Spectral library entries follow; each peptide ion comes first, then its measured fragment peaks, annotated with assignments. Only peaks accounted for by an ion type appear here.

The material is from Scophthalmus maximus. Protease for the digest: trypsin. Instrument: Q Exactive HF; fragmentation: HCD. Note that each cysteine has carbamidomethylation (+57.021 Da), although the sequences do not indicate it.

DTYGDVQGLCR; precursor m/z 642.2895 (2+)
133.043, 0.067 (imm C(cam))
136.076, 1.000 (imm Y)
175.119, 0.140 (y1)
189.087, 0.240 (a2)
199.072, 0.056 (b2-H2O)
217.081, 0.152 (b2)
221.092, 0.044 (int. YG)
335.150, 0.121 (y2)
336.118, 0.190 (int. YGD)
362.134, 0.114 (b3-H2O)
435.191, 0.052 (int. YGDV)
505.256, 0.456 (y4)
616.289, 0.096 (y5-NH3)
633.315, 0.596 (y5)
732.383, 0.386 (y6)
847.409, 0.277 (y7)
904.431, 0.958 (y8)
1067.494, 0.371 (y9)
Conf.: near certain, 99%

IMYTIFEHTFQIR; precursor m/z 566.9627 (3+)
120.081, 1.000 (imm F)
136.076, 0.357 (imm Y)
175.119, 0.363 (y1)
217.137, 0.846 (a2)
245.132, 0.226 (b2)
539.279, 0.211 (y8²⁺)
595.818, 0.270 (y9²⁺)
646.346, 0.287 (y10²⁺)
664.375, 0.284 (y5)
727.870, 0.601 (y11²⁺)
793.395, 0.324 (y12²⁺)
801.432, 0.473 (y6)
930.478, 0.305 (y7)
1077.553, 0.480 (y8)
Conf.: near certain, 99%